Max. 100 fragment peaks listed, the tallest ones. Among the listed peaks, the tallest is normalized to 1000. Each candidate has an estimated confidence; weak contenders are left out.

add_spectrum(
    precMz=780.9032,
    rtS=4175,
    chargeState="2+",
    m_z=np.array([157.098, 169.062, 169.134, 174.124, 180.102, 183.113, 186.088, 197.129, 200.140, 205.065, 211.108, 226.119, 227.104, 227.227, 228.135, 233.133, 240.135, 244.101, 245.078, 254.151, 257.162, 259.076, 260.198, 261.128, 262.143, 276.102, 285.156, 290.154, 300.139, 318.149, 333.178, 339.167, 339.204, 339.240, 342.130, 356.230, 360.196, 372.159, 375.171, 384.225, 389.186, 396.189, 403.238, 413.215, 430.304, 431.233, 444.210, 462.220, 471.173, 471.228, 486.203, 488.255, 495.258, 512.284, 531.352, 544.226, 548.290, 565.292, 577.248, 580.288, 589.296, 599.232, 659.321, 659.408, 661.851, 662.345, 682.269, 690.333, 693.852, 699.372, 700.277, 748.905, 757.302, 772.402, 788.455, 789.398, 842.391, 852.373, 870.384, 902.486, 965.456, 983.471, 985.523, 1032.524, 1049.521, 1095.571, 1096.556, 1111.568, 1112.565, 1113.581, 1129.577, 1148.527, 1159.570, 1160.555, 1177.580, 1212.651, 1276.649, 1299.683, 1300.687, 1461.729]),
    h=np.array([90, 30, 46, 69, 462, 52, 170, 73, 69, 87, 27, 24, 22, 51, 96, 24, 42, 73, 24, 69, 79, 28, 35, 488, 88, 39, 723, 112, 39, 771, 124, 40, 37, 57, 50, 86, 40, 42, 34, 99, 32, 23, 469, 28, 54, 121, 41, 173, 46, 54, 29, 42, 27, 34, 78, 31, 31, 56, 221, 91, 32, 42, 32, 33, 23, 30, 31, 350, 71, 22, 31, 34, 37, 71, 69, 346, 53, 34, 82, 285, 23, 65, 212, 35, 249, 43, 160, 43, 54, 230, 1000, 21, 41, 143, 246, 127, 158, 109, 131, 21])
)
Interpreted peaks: 157.098 b2; 257.162 a3; 262.143 y2; 285.156 b3; 333.178 y3; 356.230 a4; 360.196 int. M[Oxidation]IV; 375.171 int. VQM[Oxidation]; 384.225 b4; 389.186 int. QM[Oxidation]I; 413.215 int. GQVQ; 444.210 y4-H2O; 462.220 y4; 488.255 int. VQM[Oxidation]I; 495.258 b5-NH3; 512.284 b5; 577.248 y5; 580.288 y10-H2O++; 589.296 y10++; 659.321 b6; 690.333 y6; 693.852 y12-H2O++; 748.905 precursor-CH4SO++; 772.402 b7; 789.398 y7; 902.486 y8; 985.523 y9-CH4SO; 1049.521 y9; 1113.581 y10-CH4SO; 1159.570 y10-H2O; 1160.555 y10-NH3; 1177.580 y10; 1212.651 y11-CH4SO; 1276.649 y11; 1461.729 y13
Ranked matches: {"VGQVQM[Oxidation]IVLDEADK": "99%"}
Mods: oxidation on M6
Calculated mass: 1559.7865 Da
Backbone bonds with an ion: 12 of 13
Observed mass: 1559.792 Da

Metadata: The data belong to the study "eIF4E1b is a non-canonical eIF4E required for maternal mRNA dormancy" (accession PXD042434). The sample material stems from Danio rerio. The protease here was trypsin. Fragmentation was carried out by HCD.